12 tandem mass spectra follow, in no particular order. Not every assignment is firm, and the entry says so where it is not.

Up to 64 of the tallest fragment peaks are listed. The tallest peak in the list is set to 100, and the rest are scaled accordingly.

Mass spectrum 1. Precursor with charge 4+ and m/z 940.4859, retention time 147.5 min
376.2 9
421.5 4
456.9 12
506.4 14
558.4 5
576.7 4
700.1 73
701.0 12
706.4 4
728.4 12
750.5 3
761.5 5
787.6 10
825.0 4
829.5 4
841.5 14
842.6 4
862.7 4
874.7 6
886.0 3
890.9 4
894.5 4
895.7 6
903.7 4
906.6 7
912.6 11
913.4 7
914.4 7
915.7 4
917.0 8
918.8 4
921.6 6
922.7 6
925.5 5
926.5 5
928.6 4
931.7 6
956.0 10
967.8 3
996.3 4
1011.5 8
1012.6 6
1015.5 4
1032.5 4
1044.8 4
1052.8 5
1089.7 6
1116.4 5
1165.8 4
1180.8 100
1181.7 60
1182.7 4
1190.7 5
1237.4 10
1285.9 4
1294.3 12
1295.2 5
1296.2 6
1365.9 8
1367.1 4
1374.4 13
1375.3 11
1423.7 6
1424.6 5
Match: [TMT6plex]-AAGELGIAVC[Carbamidomethyl]NIPSAAVEETADSTIC[Carbamidomethyl]HILNLYR isolated at M+1, 0.90
Intensity explained: 51%
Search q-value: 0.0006
What each peak is:
928.6: y7
1180.8: y21 2+
787.6: y21 3+
1237.4: y22 2+
1294.3: y23 2+
1374.4: y24 2+
1423.7: y25 2+
558.4: b4
728.4: b6
841.5: b7
456.9: b8 2+
1011.5: b9
506.4: b9 2+
700.1: b12 2+
912.6: b8 or b17 2+
842.6: b7 isotope
1012.6: b9 isotope

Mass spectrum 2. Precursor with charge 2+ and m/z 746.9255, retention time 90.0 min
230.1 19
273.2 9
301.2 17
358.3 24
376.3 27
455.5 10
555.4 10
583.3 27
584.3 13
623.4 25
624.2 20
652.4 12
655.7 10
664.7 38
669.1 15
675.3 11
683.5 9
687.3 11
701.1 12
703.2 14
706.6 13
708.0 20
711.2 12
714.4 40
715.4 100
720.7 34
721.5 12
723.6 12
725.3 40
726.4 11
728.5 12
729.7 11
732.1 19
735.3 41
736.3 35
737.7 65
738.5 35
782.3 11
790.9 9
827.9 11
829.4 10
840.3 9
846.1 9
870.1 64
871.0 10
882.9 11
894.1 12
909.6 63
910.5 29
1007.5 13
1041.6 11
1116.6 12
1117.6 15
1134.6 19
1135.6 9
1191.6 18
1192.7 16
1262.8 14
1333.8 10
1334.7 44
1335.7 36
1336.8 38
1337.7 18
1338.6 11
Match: [TMT6plex]-AGPQPC[Carbamidomethyl]YLK[TMT6plex] isolated at M+1, 0.99
Intensity explained: 29%
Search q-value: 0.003
What each peak is:
376.3: y1
652.4: y3
909.6: y5
1134.6: y7
1191.6: y8
301.2: b1
583.3: b4
840.3: b6
1116.6: b8
1117.6: y7-NH3
273.2: a1
358.3: b2 or y1-H2O
455.5: y5 2+ or b3
737.7: prec-H2O 2+
584.3: b4 isotope
910.5: y5 isotope
1135.6: y7 isotope
1192.7: y8 isotope

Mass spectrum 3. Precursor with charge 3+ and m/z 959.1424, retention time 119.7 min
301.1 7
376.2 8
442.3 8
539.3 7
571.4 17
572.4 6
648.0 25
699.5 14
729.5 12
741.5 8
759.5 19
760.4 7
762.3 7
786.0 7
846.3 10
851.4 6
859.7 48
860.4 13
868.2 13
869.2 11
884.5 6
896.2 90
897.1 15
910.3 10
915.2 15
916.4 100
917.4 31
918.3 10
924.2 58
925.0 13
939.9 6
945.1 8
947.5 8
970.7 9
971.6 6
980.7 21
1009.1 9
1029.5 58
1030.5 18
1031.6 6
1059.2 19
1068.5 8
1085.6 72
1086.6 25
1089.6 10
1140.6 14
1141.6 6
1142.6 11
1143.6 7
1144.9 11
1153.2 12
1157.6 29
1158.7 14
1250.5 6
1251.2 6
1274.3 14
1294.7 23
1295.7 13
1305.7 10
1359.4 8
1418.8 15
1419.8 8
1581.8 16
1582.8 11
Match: [TMT6plex]-VLESTPNN[Deamidated]GYLYHQIGC[Carbamidomethyl]C[Carbamidomethyl]YK[TMT6plex], 0.95
Intensity explained: 83%
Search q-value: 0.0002
What each peak is:
376.2: y1
539.3: y2
699.5: y3
916.4: y5
1029.5: y6
1157.6: y7
1294.7: y8
648.0: y8 2+
729.5: y9 2+
786.0: y10 2+
896.2: y12 2+
1059.2: y15 2+
1153.2: y17 2+
1274.3: y19 2+
442.3: b2
571.4: b3
759.5: b5
970.7: b7
1085.6: b8
1142.6: b9
1305.7: b10
1418.8: b11
1581.8: b12
859.7: b13 2+
924.2: b14 2+
980.7: b15 2+
1009.1: b16 2+
1250.5: b19 2+
1140.6: y7-NH3
741.5: b5-H2O
1068.5: b8-NH3
915.2: b14-H2O 2+
572.4: b3 isotope
760.4: b5 isotope
917.4: y5 isotope
1030.5: y6 isotope
1086.6: b8 isotope
1141.6: y7-NH3 isotope
1143.6: b9 isotope
1158.7: y7 isotope
1295.7: y8 isotope
1419.8: b11 isotope
1582.8: b12 isotope

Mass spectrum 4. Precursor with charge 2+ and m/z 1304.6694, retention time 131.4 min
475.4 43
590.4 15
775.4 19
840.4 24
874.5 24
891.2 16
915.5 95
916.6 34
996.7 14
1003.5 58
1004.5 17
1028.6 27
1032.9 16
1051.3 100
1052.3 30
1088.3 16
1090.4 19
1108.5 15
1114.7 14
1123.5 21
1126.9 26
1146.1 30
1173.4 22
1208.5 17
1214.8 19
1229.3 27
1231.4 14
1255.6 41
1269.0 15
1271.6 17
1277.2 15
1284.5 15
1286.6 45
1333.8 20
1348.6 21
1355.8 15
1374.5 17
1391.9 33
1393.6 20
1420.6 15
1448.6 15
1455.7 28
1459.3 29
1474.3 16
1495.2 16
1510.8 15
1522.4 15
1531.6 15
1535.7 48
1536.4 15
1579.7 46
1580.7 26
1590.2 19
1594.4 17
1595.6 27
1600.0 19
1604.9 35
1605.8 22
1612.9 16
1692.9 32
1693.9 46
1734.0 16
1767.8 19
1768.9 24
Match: [TMT6plex]-SLSEEVESSESGELPEVDVK[TMT6plex] isolated at M+1, 0.99
Intensity explained: 35%
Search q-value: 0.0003
What each peak is:
475.4: y2
590.4: y3
915.5: y6
1028.6: y7
1214.8: y9
1604.9: y13
1734.0: y14
1146.1: y19 2+
775.4: b5
874.5: b6
1003.5: b7
1393.6: b11
1579.7: b13
1692.9: b14
916.6: y6 isotope
1004.5: b7 isotope
1580.7: b13 isotope
1605.8: y13 isotope

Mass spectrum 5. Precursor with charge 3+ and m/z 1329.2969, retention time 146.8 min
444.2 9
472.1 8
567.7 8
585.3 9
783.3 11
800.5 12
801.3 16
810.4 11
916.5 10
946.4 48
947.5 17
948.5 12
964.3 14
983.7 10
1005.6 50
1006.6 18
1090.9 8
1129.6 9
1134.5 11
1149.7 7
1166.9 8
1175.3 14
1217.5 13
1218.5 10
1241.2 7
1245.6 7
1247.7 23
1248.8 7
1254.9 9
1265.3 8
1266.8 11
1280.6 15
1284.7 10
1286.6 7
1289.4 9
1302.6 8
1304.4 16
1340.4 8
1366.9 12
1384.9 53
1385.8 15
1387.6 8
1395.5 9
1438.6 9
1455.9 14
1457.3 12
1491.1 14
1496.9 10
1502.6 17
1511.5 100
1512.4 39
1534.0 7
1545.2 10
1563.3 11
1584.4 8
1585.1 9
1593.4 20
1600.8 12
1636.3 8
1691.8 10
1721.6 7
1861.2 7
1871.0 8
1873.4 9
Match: [TMT6plex]-RVEEGEASDFSLAWDSSVTAAGGLEGEPEC[Carbamidomethyl]DQK[TMT6plex] isolated at M+1, 0.50
What each peak is:
1005.6: y6
1134.5: y7
567.7: y7 2+
1593.4: y28 2+
800.5: b5
1491.1: b27 2+
1302.6: y9-H2O
1600.8: y13-H2O
1584.4: y28-H2O 2+
983.7: b7-NH3
1175.3: b20-H2O 2+
1006.6: y6 isotope

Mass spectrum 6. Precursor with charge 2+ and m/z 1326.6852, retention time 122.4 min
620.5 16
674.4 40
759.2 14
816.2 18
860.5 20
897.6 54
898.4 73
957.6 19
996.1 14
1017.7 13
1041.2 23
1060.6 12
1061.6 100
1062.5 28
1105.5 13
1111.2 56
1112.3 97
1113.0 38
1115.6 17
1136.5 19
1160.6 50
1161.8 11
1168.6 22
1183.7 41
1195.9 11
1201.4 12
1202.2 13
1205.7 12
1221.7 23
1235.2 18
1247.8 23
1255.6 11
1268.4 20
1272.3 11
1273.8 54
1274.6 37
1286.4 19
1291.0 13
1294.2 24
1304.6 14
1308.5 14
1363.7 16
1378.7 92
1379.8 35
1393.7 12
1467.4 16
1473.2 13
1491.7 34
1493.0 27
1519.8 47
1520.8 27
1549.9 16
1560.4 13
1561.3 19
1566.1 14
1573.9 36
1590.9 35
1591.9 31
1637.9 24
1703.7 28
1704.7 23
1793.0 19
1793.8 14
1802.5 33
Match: [TMT6plex]-DVISNTSDVIGTC[Carbamidomethyl]EAADVAQK[TMT6plex] isolated at M+1, 0.90
Intensity explained: 33%
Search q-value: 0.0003
What each peak is:
674.4: y4
860.5: y6
1060.6: y8
1378.7: y11
1491.7: y12
1590.9: y13
1793.0: y15
1061.6: b8
1160.6: b9
1273.8: b10
1573.9: y13-NH3 or b13-H2O
1062.5: b8 isotope
1161.8: b9 isotope
1379.8: y11 isotope
1793.8: y15 isotope

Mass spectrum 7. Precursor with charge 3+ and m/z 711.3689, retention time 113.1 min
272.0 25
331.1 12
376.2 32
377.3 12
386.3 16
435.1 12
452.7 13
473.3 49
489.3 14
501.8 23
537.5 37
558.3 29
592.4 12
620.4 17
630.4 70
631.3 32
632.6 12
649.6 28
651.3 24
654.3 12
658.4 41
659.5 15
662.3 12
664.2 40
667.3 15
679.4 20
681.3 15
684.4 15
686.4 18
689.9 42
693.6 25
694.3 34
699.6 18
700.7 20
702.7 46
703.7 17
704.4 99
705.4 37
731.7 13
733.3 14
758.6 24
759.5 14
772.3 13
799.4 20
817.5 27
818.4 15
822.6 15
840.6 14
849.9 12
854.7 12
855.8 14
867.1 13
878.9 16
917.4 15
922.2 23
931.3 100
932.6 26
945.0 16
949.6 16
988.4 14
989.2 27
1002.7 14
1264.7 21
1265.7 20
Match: [TMT6plex]-TPTTPGFAAQNLPN[Deamidated]GYPR, 0.85
Intensity explained: 31%
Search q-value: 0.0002
What each peak is:
272.0: y2
435.1: y3
704.4: y6
817.5: y7
331.1: b1
630.4: b4
1002.7: b8
537.5: b9 2+
658.4: b11 2+
686.4: y6-H2O
799.4: y7-H2O
840.6: b15-H2O 2+
631.3: b4 isotope
705.4: y6 isotope
818.4: y7 isotope

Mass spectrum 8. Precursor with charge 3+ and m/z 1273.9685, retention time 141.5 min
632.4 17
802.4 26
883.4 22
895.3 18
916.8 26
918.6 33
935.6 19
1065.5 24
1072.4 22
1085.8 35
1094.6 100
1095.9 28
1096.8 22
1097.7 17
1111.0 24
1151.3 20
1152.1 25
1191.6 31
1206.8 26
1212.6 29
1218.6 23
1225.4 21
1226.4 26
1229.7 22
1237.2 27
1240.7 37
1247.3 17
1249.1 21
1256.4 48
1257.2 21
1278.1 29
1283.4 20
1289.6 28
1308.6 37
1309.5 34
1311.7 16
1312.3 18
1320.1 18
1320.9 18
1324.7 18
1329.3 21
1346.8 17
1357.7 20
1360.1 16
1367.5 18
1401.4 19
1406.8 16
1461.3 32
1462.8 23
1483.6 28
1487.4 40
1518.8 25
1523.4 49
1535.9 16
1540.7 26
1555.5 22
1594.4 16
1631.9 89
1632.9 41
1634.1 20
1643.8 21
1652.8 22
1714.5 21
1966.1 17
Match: [TMT6plex]-QFQGTDSGEEPLLPTSESFGGNVFFSAQNAAK[TMT6plex] isolated at M+1, 0.90
Intensity explained: 33%
What each peak is:
632.4: y4
918.6: y7
1065.5: y8
1212.6: y9
1311.7: y10
1094.6: y19 2+
1151.3: y20 2+
1256.4: y22 2+
1308.6: b10
1518.8: b12
1631.9: b13
1085.8: y19-H2O 2+
1247.3: y22-H2O 2+
1309.5: b10 isotope
1632.9: b13 isotope

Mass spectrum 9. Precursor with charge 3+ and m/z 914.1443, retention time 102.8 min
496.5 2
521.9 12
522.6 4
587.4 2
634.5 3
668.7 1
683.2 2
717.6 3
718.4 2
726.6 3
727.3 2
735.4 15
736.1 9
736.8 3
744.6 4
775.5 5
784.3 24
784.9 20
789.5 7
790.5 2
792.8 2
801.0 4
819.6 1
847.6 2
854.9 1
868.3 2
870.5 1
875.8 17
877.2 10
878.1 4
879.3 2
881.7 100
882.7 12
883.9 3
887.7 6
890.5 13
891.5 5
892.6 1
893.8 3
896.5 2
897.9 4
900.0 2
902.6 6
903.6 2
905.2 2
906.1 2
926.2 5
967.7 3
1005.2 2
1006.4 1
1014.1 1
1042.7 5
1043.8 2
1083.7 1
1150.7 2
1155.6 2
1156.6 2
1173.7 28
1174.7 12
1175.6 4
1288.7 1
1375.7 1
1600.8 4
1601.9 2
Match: [TMT6plex]-ILC[Carbamidomethyl]K[TMT6plex]S[Phospho]PQSDPADTPTNTK[TMT6plex], 0.98
Intensity explained: 69%
What each peak is:
789.5: y5
890.5: y6
1173.7: y9
587.4: y9 2+
1288.7: y10
1375.7: y11
1600.8: y13
801.0: y13 2+
926.2: b12 2+
1042.7: b5-H3PO4
521.9: b5-H3PO4 2+
634.5: b7-H3PO4 2+
735.4: b9-H3PO4 2+
775.5: b9-H2O 2+
877.2: b12-H3PO4 2+
967.7: b13-H2O 2+
784.3: b9 2+ or b10-H3PO4 2+
875.8: y14-NH3 2+ or y14-H2O 2+
881.7: prec-H3PO4 3+
790.5: y5 isotope
891.5: y6 isotope
1043.8: b5-H3PO4 isotope
1174.7: y9 isotope
1601.9: y13 isotope

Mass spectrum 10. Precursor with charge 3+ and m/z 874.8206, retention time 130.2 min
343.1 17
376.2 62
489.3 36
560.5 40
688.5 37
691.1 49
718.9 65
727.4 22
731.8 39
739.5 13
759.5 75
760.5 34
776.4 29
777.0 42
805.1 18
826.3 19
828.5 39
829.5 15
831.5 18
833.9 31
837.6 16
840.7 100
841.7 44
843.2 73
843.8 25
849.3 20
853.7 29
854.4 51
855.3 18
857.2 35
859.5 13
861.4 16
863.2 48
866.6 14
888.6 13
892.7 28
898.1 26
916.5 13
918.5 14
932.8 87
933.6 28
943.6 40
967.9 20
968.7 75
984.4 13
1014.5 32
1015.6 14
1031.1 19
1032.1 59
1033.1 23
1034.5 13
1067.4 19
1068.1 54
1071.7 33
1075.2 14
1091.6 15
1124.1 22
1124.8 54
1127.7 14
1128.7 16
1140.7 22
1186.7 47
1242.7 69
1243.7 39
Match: [TMT6plex]-IVITGDADIDH[Carbamidomethyl]DQALAQAIK[TMT6plex], 0.90
Intensity explained: 56%
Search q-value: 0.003
What each peak is:
376.2: y1
489.3: y2
560.5: y3
688.5: y4
759.5: y5
943.6: y7
1071.7: y8
1186.7: y9
691.1: y10 2+
805.1: y12 2+
898.1: y14 2+
984.4: y16 2+
1034.5: y17 2+
1091.6: y18 2+
1140.7: y19 2+
343.1: b1
828.5: b6
1014.5: b8
1127.7: b9
1242.7: b10
718.9: b11 2+
776.4: b12 2+
840.7: b13 2+
932.8: b15 2+
1032.1: b17 2+
1124.1: b19 2+
739.5: y11-H2O 2+
831.5: b13-H2O 2+
760.5: y5 isotope
829.5: b6 isotope
1015.6: b8 isotope
1243.7: b10 isotope

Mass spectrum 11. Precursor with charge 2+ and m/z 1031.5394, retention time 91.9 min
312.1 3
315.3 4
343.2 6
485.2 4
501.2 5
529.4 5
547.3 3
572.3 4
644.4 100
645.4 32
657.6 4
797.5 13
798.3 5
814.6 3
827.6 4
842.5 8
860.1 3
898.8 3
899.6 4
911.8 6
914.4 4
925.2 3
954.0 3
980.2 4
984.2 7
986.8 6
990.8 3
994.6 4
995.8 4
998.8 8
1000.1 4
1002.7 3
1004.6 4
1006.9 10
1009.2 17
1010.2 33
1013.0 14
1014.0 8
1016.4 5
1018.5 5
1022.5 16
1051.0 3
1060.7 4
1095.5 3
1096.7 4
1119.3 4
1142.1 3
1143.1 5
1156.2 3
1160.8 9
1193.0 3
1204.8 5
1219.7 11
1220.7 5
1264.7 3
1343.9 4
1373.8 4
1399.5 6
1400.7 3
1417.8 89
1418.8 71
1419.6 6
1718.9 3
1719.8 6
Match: [TMT6plex]-IWDPTPSHTPAGAATPGR isolated at M+1, 0.90
Intensity explained: 59%
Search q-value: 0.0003
What each peak is:
572.3: y6
797.5: y9
1219.7: y13
1417.8: y15
1718.9: y17
860.1: y17 2+
343.2: b1
529.4: b2
644.4: b3
842.5: b5
1264.7: b9
1018.5: y11-NH3
315.3: a1
814.6: a5
998.8: a7
645.4: b3 isotope
798.3: y9 isotope
1220.7: y13 isotope
1418.8: y15 isotope

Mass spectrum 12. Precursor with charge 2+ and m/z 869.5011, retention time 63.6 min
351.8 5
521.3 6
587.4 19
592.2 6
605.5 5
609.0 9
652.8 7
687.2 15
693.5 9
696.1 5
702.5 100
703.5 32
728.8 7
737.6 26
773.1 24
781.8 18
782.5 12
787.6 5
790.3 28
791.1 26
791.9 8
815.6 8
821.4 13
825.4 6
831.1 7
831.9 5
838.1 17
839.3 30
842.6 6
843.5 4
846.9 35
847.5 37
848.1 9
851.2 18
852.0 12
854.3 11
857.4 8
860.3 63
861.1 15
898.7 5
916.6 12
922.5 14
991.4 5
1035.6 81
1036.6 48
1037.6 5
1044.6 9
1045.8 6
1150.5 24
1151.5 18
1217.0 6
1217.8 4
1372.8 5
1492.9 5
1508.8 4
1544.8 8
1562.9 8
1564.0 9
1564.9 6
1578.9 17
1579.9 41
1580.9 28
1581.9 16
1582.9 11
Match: [TMT6plex]-K[TMT6plex]DLTQTASSTAR isolated at M+1, 0.99
Intensity explained: 47%
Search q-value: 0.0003
What each peak is:
521.3: y5
592.2: y6
693.5: y7
821.4: y8
922.5: y9
1035.6: y10
1150.5: y11
587.4: b1
702.5: b2
815.6: b3
916.6: b4
1044.6: b5
609.0: b7 2+
1562.9: b11
898.7: b4-H2O
1372.8: b9-H2O
1544.8: b11-H2O
787.6: a3
860.3: prec-H2O 2+
703.5: b2 isotope
1036.6: y10 isotope
1151.5: y11 isotope

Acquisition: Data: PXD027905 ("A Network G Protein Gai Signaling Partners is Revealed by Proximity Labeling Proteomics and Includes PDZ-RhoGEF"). Sample species: Homo sapiens. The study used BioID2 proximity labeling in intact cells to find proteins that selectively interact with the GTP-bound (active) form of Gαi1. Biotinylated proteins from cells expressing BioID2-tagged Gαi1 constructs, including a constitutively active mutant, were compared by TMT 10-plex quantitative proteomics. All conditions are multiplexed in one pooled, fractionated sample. Proteins were subjected to digestion with trypsin. Setup: Orbitrap Fusion, CID. Fragments were measured at unit resolution, so match them within 0.5 m/z.